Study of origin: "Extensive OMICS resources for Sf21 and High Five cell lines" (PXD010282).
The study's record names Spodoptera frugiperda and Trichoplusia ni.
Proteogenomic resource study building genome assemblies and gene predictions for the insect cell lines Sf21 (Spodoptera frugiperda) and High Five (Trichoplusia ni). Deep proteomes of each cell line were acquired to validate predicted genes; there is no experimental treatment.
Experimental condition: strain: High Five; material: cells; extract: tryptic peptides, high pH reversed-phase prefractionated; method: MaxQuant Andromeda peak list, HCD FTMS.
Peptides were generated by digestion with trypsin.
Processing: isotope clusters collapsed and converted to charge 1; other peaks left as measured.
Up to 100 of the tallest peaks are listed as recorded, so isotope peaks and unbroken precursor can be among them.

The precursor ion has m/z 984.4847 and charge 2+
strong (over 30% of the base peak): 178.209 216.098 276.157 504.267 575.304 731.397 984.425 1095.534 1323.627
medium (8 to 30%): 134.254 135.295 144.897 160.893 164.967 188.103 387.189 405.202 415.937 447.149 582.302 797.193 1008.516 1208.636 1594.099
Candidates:
- NTSQTLDLSNYGVAVEEK: 99%
PTMs: none
Calculated monoisotopic mass: 1966.9484 Da
Bonds covered: 9 of 17
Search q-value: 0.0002
Organism: Trichoplusia ni
Residues the ladder does not order: N1-T2, S3-D7, N10-Y11, G12-V13, E17-K18
Peak assignments: 216.098: b2 | 1095.534: y10 | 575.304: y5 | 731.397: y7 | 504.267: y4 | 276.157: y2 | 1008.516: y9 | 1208.636: y11 | 188.103: a2 | 387.189: y3-H2O | 405.202: y3